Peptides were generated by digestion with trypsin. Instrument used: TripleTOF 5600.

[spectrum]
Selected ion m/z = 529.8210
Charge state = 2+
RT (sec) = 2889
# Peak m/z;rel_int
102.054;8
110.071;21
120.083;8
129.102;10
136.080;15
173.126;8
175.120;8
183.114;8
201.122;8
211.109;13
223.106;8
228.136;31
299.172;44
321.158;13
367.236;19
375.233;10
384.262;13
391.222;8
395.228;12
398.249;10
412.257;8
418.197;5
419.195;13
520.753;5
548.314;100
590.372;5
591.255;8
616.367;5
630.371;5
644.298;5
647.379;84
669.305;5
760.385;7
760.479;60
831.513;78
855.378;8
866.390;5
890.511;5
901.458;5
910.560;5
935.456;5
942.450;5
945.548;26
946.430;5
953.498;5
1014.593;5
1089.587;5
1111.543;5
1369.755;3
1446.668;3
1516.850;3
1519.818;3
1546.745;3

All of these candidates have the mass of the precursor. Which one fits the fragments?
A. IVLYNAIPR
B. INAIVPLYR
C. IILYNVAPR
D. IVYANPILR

Selected: B, INAIVPLYR. How many b and y ions does each candidate match? 2 for A, 9 for B, 2 for C and 2 for D.

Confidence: secure, 99%
Peak labels:
  548.314 y4
  647.379 y5
  831.513 y7
  760.479 y6
  299.172 b3
  228.136 b2
  945.548 y8
  211.109 b2-NH3
  321.158 y2-NH3
  384.262 a4
  395.228 b4-NH3
  175.120 y1
  412.257 b4
  590.372 b6-H2O
  630.371 y5-NH3